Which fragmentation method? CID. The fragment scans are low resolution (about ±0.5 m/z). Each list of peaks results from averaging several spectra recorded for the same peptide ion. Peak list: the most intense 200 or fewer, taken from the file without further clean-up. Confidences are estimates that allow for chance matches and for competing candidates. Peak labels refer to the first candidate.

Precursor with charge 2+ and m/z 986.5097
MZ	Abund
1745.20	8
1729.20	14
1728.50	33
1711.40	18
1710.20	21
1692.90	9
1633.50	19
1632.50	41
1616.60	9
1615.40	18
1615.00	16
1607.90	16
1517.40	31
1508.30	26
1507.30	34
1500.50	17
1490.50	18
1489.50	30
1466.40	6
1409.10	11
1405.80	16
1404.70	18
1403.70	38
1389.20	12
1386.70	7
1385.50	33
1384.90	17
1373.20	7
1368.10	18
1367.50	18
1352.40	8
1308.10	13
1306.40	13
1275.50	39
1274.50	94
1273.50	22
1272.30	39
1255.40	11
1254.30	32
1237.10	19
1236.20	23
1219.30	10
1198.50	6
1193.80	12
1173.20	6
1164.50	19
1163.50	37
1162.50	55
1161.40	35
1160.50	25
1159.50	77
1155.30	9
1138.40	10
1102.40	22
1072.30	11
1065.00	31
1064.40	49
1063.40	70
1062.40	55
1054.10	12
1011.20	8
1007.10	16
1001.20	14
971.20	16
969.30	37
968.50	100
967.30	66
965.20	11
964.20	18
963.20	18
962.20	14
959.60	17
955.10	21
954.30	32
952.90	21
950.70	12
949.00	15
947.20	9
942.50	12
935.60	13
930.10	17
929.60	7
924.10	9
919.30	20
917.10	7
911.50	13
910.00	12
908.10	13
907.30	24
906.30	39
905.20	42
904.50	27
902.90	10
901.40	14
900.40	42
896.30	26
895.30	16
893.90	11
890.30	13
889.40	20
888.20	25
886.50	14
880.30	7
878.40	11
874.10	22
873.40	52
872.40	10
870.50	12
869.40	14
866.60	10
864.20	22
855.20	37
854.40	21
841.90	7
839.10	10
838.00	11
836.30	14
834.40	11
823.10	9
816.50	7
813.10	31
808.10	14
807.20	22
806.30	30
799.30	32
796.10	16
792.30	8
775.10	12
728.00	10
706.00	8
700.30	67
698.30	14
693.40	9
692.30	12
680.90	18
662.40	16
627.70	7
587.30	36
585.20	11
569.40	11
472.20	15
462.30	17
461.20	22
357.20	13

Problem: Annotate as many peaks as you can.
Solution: y3 +LPK = 357.20; y4 +D = 472.20; y5 +D = 587.30; y6 +I = 700.30; y7 +V = 799.30; y8 +T = 900.40; y10 +TT = 1102.40; y11 +G = 1159.50; y12 +D = 1274.50; y13 +E = 1403.70; y14 +N = 1517.40; y15 +D = 1632.50; y16++ +I = 873.40; b5 = 569.40; b6 +E = 698.30; b7 +D = 813.10; b9 +GT = 971.20; b10 +T = 1072.30; b11 +T = 1173.20; b13 +VI = 1385.50; b13-H2O = 1367.50; b14 or y14-NH3 = 1500.50; y8 13C = 901.40; y11 13C = 1160.50; y12 13C = 1275.50; b13 13C = 1386.70; y13 13C = 1404.70; y15 13C = 1633.50

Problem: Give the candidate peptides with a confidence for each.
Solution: ILIDNEDGTTTVIDDLPK (99%)

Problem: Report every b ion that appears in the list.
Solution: b5, b6, b7, b9, b10, b11 and b13.

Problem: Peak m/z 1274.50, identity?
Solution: The peak at m/z 1274.50 is y12: the last 12 residues (DGTTTVIDDLPK), charge 1+.

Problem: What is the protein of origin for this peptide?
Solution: Alpha-ketoglutarate-dependent xanthine dioxygenase xan1 (xan1, O74885), residues 322 to 339.